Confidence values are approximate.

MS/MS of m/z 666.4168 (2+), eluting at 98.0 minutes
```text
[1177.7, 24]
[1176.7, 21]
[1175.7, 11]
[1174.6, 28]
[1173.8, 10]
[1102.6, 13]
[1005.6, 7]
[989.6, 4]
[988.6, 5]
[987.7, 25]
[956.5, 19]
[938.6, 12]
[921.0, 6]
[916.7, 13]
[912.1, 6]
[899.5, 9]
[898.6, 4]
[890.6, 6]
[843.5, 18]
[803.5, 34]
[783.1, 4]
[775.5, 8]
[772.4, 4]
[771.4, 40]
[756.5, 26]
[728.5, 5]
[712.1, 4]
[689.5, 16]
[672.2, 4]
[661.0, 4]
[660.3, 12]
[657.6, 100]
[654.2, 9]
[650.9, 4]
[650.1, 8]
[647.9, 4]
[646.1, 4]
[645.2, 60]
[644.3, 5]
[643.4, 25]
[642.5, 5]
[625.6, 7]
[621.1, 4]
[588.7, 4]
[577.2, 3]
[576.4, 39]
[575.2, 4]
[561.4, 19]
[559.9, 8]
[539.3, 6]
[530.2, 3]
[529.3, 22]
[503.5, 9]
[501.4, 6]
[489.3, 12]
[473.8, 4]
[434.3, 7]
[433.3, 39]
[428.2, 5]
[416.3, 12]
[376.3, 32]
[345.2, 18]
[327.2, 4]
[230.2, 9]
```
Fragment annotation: y1 = 376.3, y2 = 489.3, y3 = 576.4, y4 = 689.5, y5 = 803.5, y6 = 916.7, y7 = 987.7, b1 = 345.2, b2 = 416.3, b3 = 529.3, b4 = 643.4, b5 = 756.5, b6 = 843.5, b7 = 956.5, y6-H2O = 898.6, y6-NH3 = 899.5, b7-H2O = 938.6, a3 = 501.4, a5 = 728.5, precursor-H2O²⁺ = 657.6, b3+i = 530.2, b4+i = 644.3, y7+i = 988.6
Potential peptides:
1) (tmt)-DALNISIK(tmt) (99%)
Mods: a TMT 6/10/11-plex tag on the N-terminus and a TMT 6/10/11-plex tag on K8 | Calculated monoisotopic mass: 1330.8226 Da | Precursor mass error: -2.7 ppm | Backbone bonds with an ion: 7 of 7 | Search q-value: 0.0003 | Protein's organism: Homo sapiens | Observed mass: 1330.819 Da

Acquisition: The material is from Homo sapiens. Digestion was done with trypsin. Instrument and fragmentation method: Orbitrap Fusion Lumos, CID. Low-resolution MS/MS; allow 0.5 m/z on fragment masses.